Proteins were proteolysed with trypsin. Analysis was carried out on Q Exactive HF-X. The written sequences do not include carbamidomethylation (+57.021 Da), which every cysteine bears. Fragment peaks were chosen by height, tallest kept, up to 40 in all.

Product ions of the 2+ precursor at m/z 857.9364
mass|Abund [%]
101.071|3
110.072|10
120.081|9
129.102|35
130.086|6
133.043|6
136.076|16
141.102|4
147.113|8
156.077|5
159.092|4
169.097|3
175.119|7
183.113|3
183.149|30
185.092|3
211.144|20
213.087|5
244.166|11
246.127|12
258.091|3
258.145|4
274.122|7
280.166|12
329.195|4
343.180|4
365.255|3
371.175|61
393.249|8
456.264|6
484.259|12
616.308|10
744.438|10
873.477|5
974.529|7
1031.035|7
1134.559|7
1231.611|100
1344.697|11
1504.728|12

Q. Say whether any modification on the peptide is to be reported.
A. No, none.

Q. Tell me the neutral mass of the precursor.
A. In daltons, 1713.858, from (m/z − 1.00728) × 2.

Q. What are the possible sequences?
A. PICLPCTEGSIQALR
Confidence: 0.99

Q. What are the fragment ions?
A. y1+ 175.12; y7+ 744.44; y8+ 873.48; y9+ 974.53; y10+ 1134.56; y11+ 1231.61; y11++ 616.31; y12+ 1344.70; y13+ 1504.73; b2+ 211.14; b3+ 371.18; b4+ 484.26; a2+ 183.15; a3+ 343.18; a4+ 456.26; internal-IC-CO 246.13; internal-PC 258.09; internal-GSI 258.15; internal-IC 274.12; immonium Q 101.07; immonium C(cam) 133.04

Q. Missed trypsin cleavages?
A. Zero missed sites.